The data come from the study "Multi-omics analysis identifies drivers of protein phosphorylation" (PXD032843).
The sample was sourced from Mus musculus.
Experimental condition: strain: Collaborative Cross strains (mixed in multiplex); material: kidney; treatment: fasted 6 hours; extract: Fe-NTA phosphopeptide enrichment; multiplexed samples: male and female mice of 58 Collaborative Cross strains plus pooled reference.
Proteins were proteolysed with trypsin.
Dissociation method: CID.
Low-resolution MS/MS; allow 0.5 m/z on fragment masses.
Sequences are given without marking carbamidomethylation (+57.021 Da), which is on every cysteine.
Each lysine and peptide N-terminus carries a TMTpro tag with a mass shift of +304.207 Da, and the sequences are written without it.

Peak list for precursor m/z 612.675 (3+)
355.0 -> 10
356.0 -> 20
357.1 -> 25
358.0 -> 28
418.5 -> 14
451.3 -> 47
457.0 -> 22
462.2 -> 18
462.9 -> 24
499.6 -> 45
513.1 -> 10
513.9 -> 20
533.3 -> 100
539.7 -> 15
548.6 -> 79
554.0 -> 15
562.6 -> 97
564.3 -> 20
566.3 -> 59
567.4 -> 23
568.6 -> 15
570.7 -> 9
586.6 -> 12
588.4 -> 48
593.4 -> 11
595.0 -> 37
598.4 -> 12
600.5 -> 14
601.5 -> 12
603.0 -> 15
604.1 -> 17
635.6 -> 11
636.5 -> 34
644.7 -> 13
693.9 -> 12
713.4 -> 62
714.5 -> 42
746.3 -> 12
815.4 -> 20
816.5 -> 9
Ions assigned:
418.5	b1+
451.3	y1+
457.0	b6-H3PO4++
462.2	y5++
562.6	b7++
566.3	y2+
567.4	y2+ M+1
603.0	y7++
713.4	y3+
746.3	b4+
Possible peptides:
#1 LTLNS(ph)PIFDK (98%)
Formula: C69[13C]14H137N14[15N]4O25P; Theoretical neutral mass: 1835.0091 Da; Matched intensity: 33%; Bond coverage: 7 of 9; Organism: Mus musculus; Precursor neutral mass: 1835.003 Da; Order not fixed by the main ion series: T2-L3, P6-I7